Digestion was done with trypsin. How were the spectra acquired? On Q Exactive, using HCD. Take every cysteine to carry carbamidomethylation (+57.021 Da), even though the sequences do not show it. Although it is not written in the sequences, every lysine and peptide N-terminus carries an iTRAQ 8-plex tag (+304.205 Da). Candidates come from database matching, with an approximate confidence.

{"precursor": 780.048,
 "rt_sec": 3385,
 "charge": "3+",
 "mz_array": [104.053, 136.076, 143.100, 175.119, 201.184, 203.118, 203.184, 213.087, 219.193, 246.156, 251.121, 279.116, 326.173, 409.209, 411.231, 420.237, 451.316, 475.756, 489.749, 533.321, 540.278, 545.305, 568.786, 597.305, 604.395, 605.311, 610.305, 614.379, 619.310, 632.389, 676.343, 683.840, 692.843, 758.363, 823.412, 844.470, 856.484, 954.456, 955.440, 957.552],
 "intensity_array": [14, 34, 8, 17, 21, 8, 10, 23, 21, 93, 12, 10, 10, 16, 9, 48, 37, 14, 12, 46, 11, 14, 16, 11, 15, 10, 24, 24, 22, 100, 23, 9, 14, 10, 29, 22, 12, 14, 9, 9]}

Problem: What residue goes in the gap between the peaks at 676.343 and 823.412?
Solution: The match is phenylalanine (F): gap 147.069, residue mass 147.068.

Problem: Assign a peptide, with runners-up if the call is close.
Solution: {"RMEQETGTFMFMALDAR": "99%"}

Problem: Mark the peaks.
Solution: 175.119 -> y1, 246.156 -> y2, 545.305 -> y5, 676.343 -> y6, 823.412 -> y7, 954.456 -> y8, 489.749 -> b5^2, 540.278 -> b6^2, 568.786 -> b7^2, 619.310 -> b8^2, 692.843 -> b9^2, 758.363 -> b10^2, 610.305 -> b8-H2O^2, 683.840 -> b9-H2O^2, 104.053 -> M immonium

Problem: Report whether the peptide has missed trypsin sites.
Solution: The sequence shows 1: after R1.